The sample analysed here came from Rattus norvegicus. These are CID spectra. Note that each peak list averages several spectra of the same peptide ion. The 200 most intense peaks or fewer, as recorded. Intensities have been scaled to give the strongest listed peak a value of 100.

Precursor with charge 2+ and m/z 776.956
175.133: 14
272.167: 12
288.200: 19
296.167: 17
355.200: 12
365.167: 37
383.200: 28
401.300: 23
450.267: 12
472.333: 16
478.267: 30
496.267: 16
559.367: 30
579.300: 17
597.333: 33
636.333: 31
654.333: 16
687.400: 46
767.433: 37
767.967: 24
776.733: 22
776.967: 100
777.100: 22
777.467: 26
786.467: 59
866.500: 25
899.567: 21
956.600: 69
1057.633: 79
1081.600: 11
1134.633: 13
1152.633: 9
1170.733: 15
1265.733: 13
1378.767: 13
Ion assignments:
288.200  y2 +LR
401.300  y3 +L
472.333  y4 +A
559.367  y5 +S
687.400  y6 +Q
786.467  y7 +V
899.567  y8 +L
956.600  y9 +G
1057.633  y10 +T
1170.733  y11 +L
296.167  b3 +Q(pyro)IA
383.200  b4 +S
496.267  b5 +L
597.333  b6 +T
654.333  b7 +G
767.433  b8 +L
866.500  b9 +V
1081.600  b11 +QS
1152.633  b12 +A
1265.733  b13 +L
1378.767  b14 +L
478.267  b5-H2O
579.300  b6-H2O
636.333  b7-H2O
1134.633  b12-H2O
355.200  a4
767.967  precursor-H2O++
776.967  precursor++
272.167  IAS internal
777.467  precursor++ isotope
Best candidate: Q(pyro)IASLTGLVQSALLR, probability 99%
Cleavages seen: 12 of 14
Taxon: Rattus norvegicus
Order not shown by the fragments: Q1-A3